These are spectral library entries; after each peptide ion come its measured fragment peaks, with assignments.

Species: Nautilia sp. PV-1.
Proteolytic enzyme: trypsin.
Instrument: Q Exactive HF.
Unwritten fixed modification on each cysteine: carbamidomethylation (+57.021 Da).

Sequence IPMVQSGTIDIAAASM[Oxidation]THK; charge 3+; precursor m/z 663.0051
120.081  0.138
129.102  0.116 = y1-H2O
136.076  0.131
147.112  0.113 = y1
159.091  0.156
186.123  0.105
187.145  0.090
201.123  0.103
214.118  0.103 = internal AAA
298.176  0.091
303.323  0.135
342.164  0.082
373.209  0.108
408.435  0.097
470.261  1.000
569.316  0.126 = b5
619.288  0.256 = y5
690.323  0.261 = y6
761.359  0.330 = y7
768.393  0.090 = y8-CH4SO
814.406  0.120 = b8
832.394  0.382 = y8
1042.526  0.514 = b10
1060.512  0.117 = y10
1365.806  0.093
1686.246  0.097
Estimated confidence: confident, 99%

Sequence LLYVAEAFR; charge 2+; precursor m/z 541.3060
110.072  0.024
119.419  0.014
120.081  0.111 = immonium F
129.102  0.068
130.086  0.014
136.076  0.398 = immonium Y
158.092  0.015 = y1-NH3
173.128  0.018
175.119  0.118 = y1
199.180  0.619 = a2
201.087  0.017 = internal AE
201.123  0.017
219.113  0.014 = internal AF
227.175  0.363 = b2
235.144  0.267 = internal YV-CO
249.159  0.053 = internal LY-CO
263.139  0.073 = internal YV
272.124  0.024 = internal AEA
277.155  0.040 = internal LY
305.161  0.052 = y2-NH3
322.187  0.015 = y2
323.099  0.016
345.217  0.015
376.197  0.027 = y3-NH3
390.238  0.095 = b3
393.224  0.115 = y3
437.184  0.015
522.267  0.087 = y4
593.303  0.603 = y5
692.371  0.454 = y6
838.408  0.026 = y7-NH3
855.435  1.000 = y7
968.517  0.105 = y8
Estimated confidence: confident, 99%

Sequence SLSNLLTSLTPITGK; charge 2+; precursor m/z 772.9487
120.081  0.592
129.102  0.406 = y1-H2O
136.075  0.178
147.113  0.163 = y1
173.128  0.257 = a2
201.123  0.286 = b2
202.081  0.150 = internal SN
278.700  0.141
305.181  0.196 = y3
315.166  0.203 = internal LSN
356.182  0.142
479.643  0.158
497.269  0.166 = b5-H2O
515.281  0.151 = b5
515.318  1.000 = y5
616.365  0.199 = y6
676.386  0.166
816.479  0.427 = y8
846.488  0.507
894.469  0.274
917.521  0.975 = y9
1030.605  0.648 = y10
1098.548  0.531
1101.645  0.158
Estimated confidence: confident, 99%

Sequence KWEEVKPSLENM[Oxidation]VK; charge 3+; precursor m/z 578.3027
120.081  0.053
129.102  1.000 = y1-H2O
129.108  0.032
130.086  0.145 = y1-NH3
139.087  0.042
147.113  0.133 = y1
157.097  0.036
159.092  0.104 = immonium W
170.060  0.031
175.107  0.028
183.149  0.107
185.092  0.089
187.144  0.032
203.103  0.039
211.143  0.038
214.534  0.098
214.547  0.301
221.084  0.039
228.170  0.032 = y2-H2O
237.798  0.027
239.095  0.044
246.182  0.033 = y2
259.092  0.047
276.156  0.027
285.009  0.042
286.008  0.029
298.155  0.098 = b2-NH3
299.061  0.044
303.349  0.068
315.181  0.027 = b2
316.129  0.110
355.069  0.224
356.069  0.260
358.160  0.036 = internal EEV
435.239  0.099 = y8-CH4SO 2+
445.171  0.124 = internal WEE
467.239  0.148 = y8 2+
507.259  0.090 = y4
531.289  0.032 = y9 2+
544.240  0.031 = internal WEEV
551.628  0.029
556.239  0.040 = b4-NH3
557.302  0.038
572.626  0.106 = p-NH3 3+
583.253  0.035
636.303  0.083 = y5
644.339  0.039 = a5
672.336  0.195 = b5
701.357  0.033 = y12-NH3 2+
709.862  0.047 = y12 2+
749.383  0.091 = y6
770.901  0.094 = y13-CH4SO 2+
771.393  0.029
772.419  0.093 = y7-CH4SO
800.431  0.031 = b6
802.900  0.109 = y13 2+
836.416  0.143 = y7
841.337  0.054
869.473  0.325 = y8-CH4SO
873.419  0.029
933.468  0.401 = y8
954.421  0.128
997.559  0.032
1061.563  0.031 = y9
Estimated confidence: confident, 99%